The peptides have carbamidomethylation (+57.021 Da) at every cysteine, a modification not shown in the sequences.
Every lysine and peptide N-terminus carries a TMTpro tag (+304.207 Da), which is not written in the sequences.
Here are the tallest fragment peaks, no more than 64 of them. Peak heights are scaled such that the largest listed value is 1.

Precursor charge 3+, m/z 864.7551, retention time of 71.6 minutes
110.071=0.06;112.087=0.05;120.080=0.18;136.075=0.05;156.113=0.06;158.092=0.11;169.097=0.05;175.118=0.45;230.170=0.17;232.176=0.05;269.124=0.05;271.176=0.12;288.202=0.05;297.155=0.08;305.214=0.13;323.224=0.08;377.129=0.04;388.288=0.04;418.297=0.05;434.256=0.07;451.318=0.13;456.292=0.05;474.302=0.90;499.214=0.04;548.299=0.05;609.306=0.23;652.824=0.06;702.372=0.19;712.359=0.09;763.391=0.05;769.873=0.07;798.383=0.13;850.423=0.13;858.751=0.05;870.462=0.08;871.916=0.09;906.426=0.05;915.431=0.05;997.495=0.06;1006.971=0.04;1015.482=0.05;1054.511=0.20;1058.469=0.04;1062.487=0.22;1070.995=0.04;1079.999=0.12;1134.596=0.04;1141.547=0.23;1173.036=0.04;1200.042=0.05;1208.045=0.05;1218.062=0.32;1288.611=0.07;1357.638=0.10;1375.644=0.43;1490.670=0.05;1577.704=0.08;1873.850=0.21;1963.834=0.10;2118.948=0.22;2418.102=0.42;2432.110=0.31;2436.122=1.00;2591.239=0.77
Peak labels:
- 175.118: y1
- 288.202: y2
- 474.302: y4
- 763.391: y7
- 850.423: y8
- 997.495: y9
- 1054.511: y10
- 1141.547: y11
- 1288.611: y12
- 1375.644: y13
- 1490.670: y14
- 1577.704: y15
- 1873.850: y18
- 1015.482: y19^2
- 1079.999: y20^2
- 434.256: b1
- 609.306: b8^2
- 652.824: b9^2
- 769.873: b11^2
- 798.383: b12^2
- 871.916: b13^2
- 915.431: b14^2
- 2118.948: b17
- 158.092: y1-NH3
- 271.176: y2-NH3
- 456.292: y4-H2O
- 1357.638: y13-H2O
- 1006.971: y19-NH3^2
- 1070.995: y20-H2O^2
- 702.372: b3-NH3
- 870.462: b5-NH3
- 906.426: b14-H2O^2
- 858.751: prec-H2O^3
- 169.097: internal PA
- 297.155: internal PAQ
- 377.129: internal SSSD
- 499.214: internal PAQSD
- 112.087: imm(R-NH3)
- 120.080: imm(F)
- 305.214: cleaved tag
What it could be:
* EERPAQSDSFSGFSSSDSVLR, probability 0.99
Chemical formula: C103[13C]7H171N29[15N]2O41; Theoretical neutral mass: 2591.2424 Da; Backbone bonds with an ion: 15 of 20; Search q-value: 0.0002; From protein: Raftlin-2 (Rftn2, Q8CHX7); Protein positions: 461-481; Taxon: Mus musculus; Neutral mass: 2591.243 Da

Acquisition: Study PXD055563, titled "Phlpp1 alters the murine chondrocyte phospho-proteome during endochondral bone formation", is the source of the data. Sample origin: Mus musculus. Sample details: material: chondrocytes; extract: total protein (unenriched); fraction: 02. Protein cleavage by trypsin. Instrument of acquisition: Orbitrap Fusion Lumos.